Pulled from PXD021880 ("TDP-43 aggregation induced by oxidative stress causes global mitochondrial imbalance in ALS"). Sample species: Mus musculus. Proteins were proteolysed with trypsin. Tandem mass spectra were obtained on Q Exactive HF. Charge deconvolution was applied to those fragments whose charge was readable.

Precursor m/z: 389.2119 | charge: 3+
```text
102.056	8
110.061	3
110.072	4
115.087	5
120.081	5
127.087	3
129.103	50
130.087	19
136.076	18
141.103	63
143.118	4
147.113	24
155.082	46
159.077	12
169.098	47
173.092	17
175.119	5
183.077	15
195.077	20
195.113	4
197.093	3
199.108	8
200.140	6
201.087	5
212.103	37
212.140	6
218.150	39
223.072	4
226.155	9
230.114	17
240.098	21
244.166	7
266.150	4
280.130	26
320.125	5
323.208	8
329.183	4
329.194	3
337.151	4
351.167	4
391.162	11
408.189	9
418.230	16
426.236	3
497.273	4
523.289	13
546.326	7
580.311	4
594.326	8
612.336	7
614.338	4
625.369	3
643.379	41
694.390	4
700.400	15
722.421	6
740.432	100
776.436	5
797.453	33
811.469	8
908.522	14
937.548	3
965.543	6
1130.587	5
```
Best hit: no peptide assigned